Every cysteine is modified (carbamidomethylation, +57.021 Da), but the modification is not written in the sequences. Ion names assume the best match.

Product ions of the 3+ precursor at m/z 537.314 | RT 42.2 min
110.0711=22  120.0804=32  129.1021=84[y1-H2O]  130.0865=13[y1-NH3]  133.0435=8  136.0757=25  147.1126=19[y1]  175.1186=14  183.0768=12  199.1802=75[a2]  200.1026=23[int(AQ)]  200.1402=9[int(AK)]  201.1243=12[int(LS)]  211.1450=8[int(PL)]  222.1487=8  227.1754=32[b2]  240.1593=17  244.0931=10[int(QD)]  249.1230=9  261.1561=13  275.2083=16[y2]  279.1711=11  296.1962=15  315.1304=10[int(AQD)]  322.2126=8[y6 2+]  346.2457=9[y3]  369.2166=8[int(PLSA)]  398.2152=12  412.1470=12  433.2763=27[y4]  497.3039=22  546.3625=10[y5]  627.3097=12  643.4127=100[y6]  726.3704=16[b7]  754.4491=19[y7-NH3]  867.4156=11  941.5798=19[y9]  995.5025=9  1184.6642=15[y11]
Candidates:
1. LLAQDQGLQPLSAKK, probability 99%
Monoisotopic mass: 1608.9199 Da; Bond coverage: 10 of 14; From protein: Protocadherin-12 (PCDH12, Q9NPG4); Residues: 430-444; Specificity: one end was not made by the enzyme; Order not shown by the fragments: A3-Q4, D5-Q6, L8-Q9

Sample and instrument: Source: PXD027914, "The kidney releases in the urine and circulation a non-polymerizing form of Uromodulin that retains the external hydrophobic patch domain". The sample was sourced from Homo sapiens. The sample: material: urine; method: Orbitrap Exploris 480, FAIMS 3 compensation voltages, 180 min gradient. Proteolytic enzyme: trypsin. Fragmentation | HCD.